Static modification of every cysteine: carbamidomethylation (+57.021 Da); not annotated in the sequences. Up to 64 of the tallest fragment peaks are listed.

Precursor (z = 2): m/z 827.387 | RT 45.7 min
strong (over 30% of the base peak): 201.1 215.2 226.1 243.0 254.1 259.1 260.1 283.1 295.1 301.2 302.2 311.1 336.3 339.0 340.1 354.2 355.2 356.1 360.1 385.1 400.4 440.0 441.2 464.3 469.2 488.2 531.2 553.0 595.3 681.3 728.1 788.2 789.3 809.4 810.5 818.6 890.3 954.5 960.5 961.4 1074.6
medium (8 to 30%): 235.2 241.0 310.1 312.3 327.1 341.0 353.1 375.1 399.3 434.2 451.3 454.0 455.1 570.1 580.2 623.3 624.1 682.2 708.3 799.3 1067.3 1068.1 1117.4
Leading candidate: ETNQNLDMIMGM(ox)IK - 0.85 / something unlisted - 0.15
Share of listed intensity explained: 18%; Backbone bonds with an ion: 6 of 13; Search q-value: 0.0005; Source protein: Xylose isomerase (xylA, P0CI80); Residues: 120-133; Protein's organism: Bacillus subtilis; Precursor neutral mass: 1652.759 Da; Order taken from the database: E1-N5, D7-M8, G11-M12, I13-K14
Explained peaks:
* 260.1 = y_2
* 327.1 = b_3-H2O
* 464.3 = y_4
* 570.1 = b_5-NH3
* 595.3 = y_5
* 708.3 = y_6
* 818.6 = parent-H2O++
* 954.5 = y_8
* 1067.3 = y_9

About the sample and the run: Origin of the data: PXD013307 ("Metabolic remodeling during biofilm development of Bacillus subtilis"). The sample derives from Bacillus subtilis subsp. subtilis NCIB 3610 = ATCC 6051 = DSM 10. Experimental condition: strain: NCIB 3610; material: pellicle biofilm cells; time: 32 h. Enzyme used for proteolysis: trypsin. Peptide fragmentation: HCD. Fragment m/z values are accurate only to about 0.5.